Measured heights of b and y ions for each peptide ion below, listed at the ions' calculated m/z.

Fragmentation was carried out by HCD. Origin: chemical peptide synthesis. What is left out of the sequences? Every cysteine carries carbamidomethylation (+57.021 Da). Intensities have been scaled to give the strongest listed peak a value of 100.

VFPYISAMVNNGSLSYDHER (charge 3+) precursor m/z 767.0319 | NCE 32
* 175.1190 = 32 (y1+)
* 247.1441 = 37 (b2+)
* 304.1616 = 19 (y2+)
* 344.1969 = 8 (b3+)
* 403.6750 = 12 (y6++)
* 441.2205 = 82 (y3+)
* 460.2170 = 9 (y7++)
* 556.2474 = 36 (y4+)
* 589.2653 = 16 (y10++)
* 646.2867 = 19 (y11++)
* 695.8209 = 18 (y12++)
* 719.3107 = 48 (y5+)
* 761.3412 = 14 (y13++)
* 796.8597 = 13 (y14++)
* 806.3428 = 100 (y6+)
* 840.3757 = 34 (y15++)
* 896.9178 = 35 (y16++)
* 919.4268 = 58 (y7+)
* 978.4495 = 17 (y17++)
* 1006.4589 = 31 (y8+)
* 1026.9758 = 29 (y18++)
* 1063.4803 = 55 (y9+)
* 1177.5232 = 42 (y10+)
* 1291.5662 = 76 (y11+)
* 1390.6345 = 32 (y12+)
* 1521.6750 = 15 (y13+)
* 1592.7122 = 10 (y14+)
* 1679.7443 = 16 (y15+)

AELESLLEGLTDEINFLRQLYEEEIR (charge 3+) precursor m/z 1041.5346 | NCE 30
* 175.1190 = 11 (y1+)
* 201.0870 = 56 (b2+)
* 288.2030 = 20 (y2+)
* 314.1711 = 33 (b3+)
* 417.2456 = 4 (y3+)
* 443.2137 = 13 (b4+)
* 530.2457 = 13 (b5+)
* 546.2882 = 11 (y4+)
* 643.3297 = 22 (b6+)
* 748.3988 = 4 (y11++)
* 756.4138 = 7 (b7+)
* 805.4203 = 7 (y12++)
* 838.3941 = 4 (y6+)
* 861.9623 = 7 (y13++)
* 885.4564 = 4 (b8+)
* 926.4836 = 31 (y14++)
* 942.4778 = 4 (b9+)
* 983.9971 = 11 (y15++)
* 1034.5209 = 29 (y16++)
* 1091.0630 = 11 (y17++)
* 1119.5737 = 100 (y18++)
* 1240.6370 = 58 (y20++)
* 1297.1791 = 11 (y21++)
* 1340.6951 = 18 (y22++)
* 1405.2163 = 7 (y23++)

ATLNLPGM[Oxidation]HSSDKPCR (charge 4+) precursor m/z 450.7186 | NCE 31
* 173.0921 = 16 (b2+)
* 175.1190 = 5 (y1+)
* 216.6048 = 3 (y3++)
* 280.6523 = 3 (y4++)
* 397.5062 = 1 (y10+++)
* 425.1978 = 6 (y7++)
* 429.8571 = 56 (y11+++)
* 432.2024 = 28 (y3+)
* 467.5518 = 3 (y12+++)
* 493.7273 = 13 (y8++)
* 560.2973 = 23 (y4+)
* 567.2449 = 6 (y9++)
* 595.7557 = 20 (y10++)
* 644.2820 = 100 (y11++)
* 675.3243 = 6 (y5+)
* 700.8241 = 8 (y12++)
* 757.8456 = 4 (y13++)
* 762.3563 = 7 (y6+)
* 849.3883 = 12 (y7+)
* 986.4473 = 6 (y8+)

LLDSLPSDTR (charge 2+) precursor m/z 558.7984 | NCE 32
* 175.1190 = 2 (y1+)
* 227.1754 = 21 (b2+)
* 276.1666 = 42 (y2+)
* 288.1428 = 2 (y5++)
* 342.2024 = 10 (b3+)
* 429.2344 = 12 (b4+)
* 478.2256 = 2 (y4+)
* 542.3184 = 2 (b5+)
* 575.2784 = 100 (y5+)
* 688.3624 = 11 (y6+)
* 775.3945 = 30 (y7+)
* 890.4214 = 85 (y8+)
* 1003.5055 = 10 (y9+)

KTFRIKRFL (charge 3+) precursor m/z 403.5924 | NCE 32
* 279.1703 = 2 (y2+)
* 416.7794 = 2 (y6++)
* 435.2714 = 2 (y3+)
* 490.3136 = 18 (y7++)
* 533.3195 = 1 (b4+)
* 540.8375 = 100 (y8++)
* 563.3664 = 4 (y4+)
* 646.4035 = 1 (b5+)
* 676.4504 = 5 (y5+)

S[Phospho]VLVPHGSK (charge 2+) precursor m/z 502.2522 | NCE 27
* 147.1128 = 2 (y1+)
* 234.1448 = 1 (y2+)
* 263.1426 = 3 (y5++)
* 267.0740 = 11 (b2+)
* 291.1663 = 6 (y3+)
* 312.6768 = 2 (y6++)
* 369.2189 = 11 (y7++)
* 380.1581 = 21 (b3+)
* 418.7531 = 2 (y8++)
* 428.2252 = 6 (y4+)
* 479.2265 = 3 (b4+)
* 525.2780 = 100 (y5+)
* 624.3464 = 45 (y6+)
* 737.4304 = 35 (y7+)
* 836.4988 = 2 (y8+)

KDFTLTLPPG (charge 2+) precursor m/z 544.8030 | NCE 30
* 173.0921 = 34 (y2+)
* 244.1292 = 2 (b2+)
* 270.1448 = 100 (y3+)
* 383.2289 = 1 (y4+)
* 391.1976 = 1 (b3+)
* 458.7606 = 1 (b8++)
* 605.3293 = 4 (b5+)
* 706.3770 = 6 (b6+)
* 819.4611 = 36 (b7+)
* 916.5139 = 5 (b8+)